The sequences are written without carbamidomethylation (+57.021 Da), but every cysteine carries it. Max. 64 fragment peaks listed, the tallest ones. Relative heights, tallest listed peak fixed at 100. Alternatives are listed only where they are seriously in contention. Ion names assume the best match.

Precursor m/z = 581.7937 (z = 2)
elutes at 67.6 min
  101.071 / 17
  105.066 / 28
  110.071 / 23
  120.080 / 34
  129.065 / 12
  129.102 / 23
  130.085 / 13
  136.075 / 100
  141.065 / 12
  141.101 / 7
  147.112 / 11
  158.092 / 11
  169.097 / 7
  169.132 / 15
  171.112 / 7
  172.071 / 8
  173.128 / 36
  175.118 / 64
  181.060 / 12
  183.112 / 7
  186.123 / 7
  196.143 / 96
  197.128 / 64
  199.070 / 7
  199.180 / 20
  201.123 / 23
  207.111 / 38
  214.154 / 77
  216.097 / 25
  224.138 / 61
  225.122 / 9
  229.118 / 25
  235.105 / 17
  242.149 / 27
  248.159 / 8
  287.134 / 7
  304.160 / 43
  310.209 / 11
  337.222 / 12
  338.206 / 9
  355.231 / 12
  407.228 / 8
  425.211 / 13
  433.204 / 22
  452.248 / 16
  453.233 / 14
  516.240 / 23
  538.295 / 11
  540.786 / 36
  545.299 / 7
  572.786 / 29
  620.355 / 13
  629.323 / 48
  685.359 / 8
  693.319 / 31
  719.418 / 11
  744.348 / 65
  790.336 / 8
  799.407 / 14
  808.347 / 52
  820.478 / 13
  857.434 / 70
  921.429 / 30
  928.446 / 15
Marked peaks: y1 +R at 175.118; y2 +E at 304.160; y3 +E at 433.204; y5 +LM(ox) at 693.319; y6 +D at 808.347; y7 +I at 921.429; b2 +QL at 242.149; b3 +I at 355.231; y1-NH3 at 158.092; y2-NH3 at 287.134; y4-CH4SO at 516.240; y5-CH4SO at 629.323; y6-CH4SO at 744.348; y6-H2O at 790.336; y7-CH4SO at 857.434; b2-H2O at 224.138; b2-NH3 at 225.122; b3-H2O at 337.222; b3-NH3 at 338.206; b4-H2O at 452.248; b4-NH3 at 453.233; a1 at 101.071; a2 at 214.154; parent-H2O^2 at 572.786
Top candidate: QLIDLM(ox)EER (confidence 99%)
Mods: oxidation on M6
Calculated monoisotopic mass: 1161.5700 Da
Precursor mass error: +2.5 ppm
Share of listed intensity explained: 47%
Cleavages seen: 6 of 8
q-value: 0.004
Precursor neutral mass: 1161.573 Da
Order taken from the database: Q1-L2, L5-M6

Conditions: The proteins were cleaved with trypsin. Fragmentation: HCD; instrument: Q Exactive.